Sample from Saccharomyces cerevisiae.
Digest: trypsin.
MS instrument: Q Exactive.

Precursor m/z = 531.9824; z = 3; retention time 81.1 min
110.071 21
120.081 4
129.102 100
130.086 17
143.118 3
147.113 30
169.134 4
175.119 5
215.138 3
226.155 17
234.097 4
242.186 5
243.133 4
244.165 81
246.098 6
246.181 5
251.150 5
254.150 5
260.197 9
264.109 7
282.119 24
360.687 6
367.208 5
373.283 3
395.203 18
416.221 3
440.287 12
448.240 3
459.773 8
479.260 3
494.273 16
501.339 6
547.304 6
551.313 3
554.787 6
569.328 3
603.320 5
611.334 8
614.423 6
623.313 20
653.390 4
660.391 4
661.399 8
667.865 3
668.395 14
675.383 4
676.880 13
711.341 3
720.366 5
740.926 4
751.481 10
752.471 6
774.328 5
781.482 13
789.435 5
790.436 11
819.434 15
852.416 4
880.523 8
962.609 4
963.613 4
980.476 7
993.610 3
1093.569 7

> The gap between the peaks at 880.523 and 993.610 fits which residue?
Gap 113.087: leucine or isoleucine (L/I), residue mass 113.084.

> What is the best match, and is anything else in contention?
LKGSTNLEHIQIIK
Chance of being right: 99%

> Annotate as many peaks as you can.
y1 = 147.113, y2 = 260.197, y3 = 373.283, y4 = 501.339, y5 = 614.423, y6 = 751.481, y7 = 880.523, y8 = 993.610, y12^2 = 676.880, y13^2 = 740.926, b2 = 242.186, b10^2 = 547.304, b11^2 = 611.334, y1-18 = 129.102, y1-17 = 130.086, Imm-H = 110.071

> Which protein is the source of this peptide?
T-complex protein 1 subunit beta (CCT2, P39076), residues 184 to 197.